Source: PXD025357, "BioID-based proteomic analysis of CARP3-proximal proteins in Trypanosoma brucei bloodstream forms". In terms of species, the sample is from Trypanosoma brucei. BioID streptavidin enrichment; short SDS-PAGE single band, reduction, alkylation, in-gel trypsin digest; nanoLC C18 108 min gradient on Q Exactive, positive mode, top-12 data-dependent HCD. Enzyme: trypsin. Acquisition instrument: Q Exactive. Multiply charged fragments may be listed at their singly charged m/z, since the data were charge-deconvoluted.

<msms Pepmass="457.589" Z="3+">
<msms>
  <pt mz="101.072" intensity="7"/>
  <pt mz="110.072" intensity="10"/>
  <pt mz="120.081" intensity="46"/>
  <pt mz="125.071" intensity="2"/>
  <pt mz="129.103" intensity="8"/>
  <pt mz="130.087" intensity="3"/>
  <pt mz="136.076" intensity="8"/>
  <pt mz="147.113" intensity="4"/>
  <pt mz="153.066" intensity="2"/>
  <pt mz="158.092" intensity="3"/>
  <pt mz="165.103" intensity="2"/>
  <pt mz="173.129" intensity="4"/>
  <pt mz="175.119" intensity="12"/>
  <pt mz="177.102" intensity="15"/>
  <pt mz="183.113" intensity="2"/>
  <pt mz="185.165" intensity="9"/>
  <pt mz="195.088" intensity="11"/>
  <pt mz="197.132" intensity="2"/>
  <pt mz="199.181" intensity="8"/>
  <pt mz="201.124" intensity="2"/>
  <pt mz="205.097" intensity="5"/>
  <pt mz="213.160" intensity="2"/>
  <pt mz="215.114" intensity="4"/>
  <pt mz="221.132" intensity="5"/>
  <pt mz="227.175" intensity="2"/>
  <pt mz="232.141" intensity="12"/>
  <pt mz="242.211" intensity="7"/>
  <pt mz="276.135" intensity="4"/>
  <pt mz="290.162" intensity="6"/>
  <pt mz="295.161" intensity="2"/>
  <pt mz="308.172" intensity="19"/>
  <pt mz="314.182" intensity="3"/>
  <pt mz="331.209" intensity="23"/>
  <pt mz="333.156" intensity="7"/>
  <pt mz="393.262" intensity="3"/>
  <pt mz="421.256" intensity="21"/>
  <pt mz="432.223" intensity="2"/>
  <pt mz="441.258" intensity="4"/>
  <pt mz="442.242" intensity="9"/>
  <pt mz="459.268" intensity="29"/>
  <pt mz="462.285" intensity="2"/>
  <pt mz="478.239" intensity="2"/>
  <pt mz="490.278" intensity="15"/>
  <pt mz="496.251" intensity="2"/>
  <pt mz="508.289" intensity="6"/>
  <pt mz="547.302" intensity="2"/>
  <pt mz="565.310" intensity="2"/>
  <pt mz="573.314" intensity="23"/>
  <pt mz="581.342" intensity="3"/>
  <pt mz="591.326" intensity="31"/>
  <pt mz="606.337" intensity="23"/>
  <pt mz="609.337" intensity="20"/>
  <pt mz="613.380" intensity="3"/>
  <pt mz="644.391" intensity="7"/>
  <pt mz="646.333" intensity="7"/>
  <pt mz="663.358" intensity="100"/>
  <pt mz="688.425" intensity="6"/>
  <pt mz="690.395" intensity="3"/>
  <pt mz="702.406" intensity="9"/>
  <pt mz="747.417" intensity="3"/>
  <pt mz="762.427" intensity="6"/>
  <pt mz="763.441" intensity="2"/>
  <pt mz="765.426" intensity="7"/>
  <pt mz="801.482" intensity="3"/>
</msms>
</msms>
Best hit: HGLLSTVGFQVGR
Reliability: confident
Elemental formula: C61H99N19O17; Theoretical neutral mass: 1369.7466 Da; Bonds covered: 11 of 12; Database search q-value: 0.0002; Species: Trypanosoma brucei; Precursor neutral mass: 1369.745 Da
Peak labels: 101.072 immonium Q | 110.072 immonium H | 120.081 immonium F | 158.092 y1-NH3 | 173.129 int LS-CO | 175.119 y1 | 177.102 int GF-CO | 183.113 int LS-H2O | 195.088 b2 | 199.181 int LL-CO | 201.124 int LS | 205.097 int GF | 215.114 y2-NH3 | 227.175 int LL | 232.141 y2 | 276.135 int FQ | 290.162 b3-H2O | 295.161 y5-NH3²⁺ | 308.172 b3 | 314.182 y3-NH3 | 331.209 y3 | 333.156 int GFQ | 393.262 a4 | 421.256 b4 | 432.223 int VGFQ | 441.258 y4-H2O | 442.242 y4-NH3 | 459.268 y4 | 490.278 b5-H2O | 508.289 b5 | 581.342 a6 | 591.326 b6-H2O | 606.337 y5 | 609.337 b6 | 646.333 y6-NH3 | 663.358 y6 | 690.395 b7-H2O | 747.417 b8-H2O | 762.427 y7 | 765.426 b8